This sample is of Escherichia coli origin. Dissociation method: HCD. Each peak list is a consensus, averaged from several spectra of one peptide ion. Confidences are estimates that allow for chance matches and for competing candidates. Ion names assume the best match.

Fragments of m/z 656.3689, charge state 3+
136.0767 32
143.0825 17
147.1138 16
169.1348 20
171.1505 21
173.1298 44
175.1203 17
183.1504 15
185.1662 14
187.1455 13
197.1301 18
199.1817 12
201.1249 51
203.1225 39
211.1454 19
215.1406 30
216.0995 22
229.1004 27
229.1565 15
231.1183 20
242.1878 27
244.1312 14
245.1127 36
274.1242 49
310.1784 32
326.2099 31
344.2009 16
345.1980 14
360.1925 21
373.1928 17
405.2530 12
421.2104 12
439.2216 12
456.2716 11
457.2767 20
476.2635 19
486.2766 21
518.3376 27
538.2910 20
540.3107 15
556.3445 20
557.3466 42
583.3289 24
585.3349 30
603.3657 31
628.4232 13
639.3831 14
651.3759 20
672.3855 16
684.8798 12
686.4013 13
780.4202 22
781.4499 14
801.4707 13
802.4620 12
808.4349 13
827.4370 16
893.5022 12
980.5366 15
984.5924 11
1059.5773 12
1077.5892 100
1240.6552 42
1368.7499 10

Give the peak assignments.
147.1138 = y1, 310.1784 = y2, 439.2216 = y3, 538.2910 = y4, 651.3759 = y5, 780.4202 = y6, 893.5022 = y7, 980.5366 = y8, 1077.5892 = y9, 1240.6552 = y10, 1368.7499 = y11, 684.8798 = y11++, 143.0825 = b2, 274.1242 = b3, 373.1928 = b4, 486.2766 = b5, 421.2104 = y3-H2O, 1059.5773 = y9-H2O, 345.1980 = a4, 344.2009 = MVL internal, 405.2530 = LKY internal, 518.3376 = LLKY internal, 540.3107 = PSLEL internal, 639.3831 = PSLELV internal, 136.0767 = immonium Y

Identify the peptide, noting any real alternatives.
AAMVLLKYPSLELVEYK (confidence 0.99)

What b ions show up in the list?
b2, b3, b4 and b5.

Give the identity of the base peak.
m/z 1077.5892 is identified as y9, representing the last 9 residues (PSLELVEYK), charge 1+.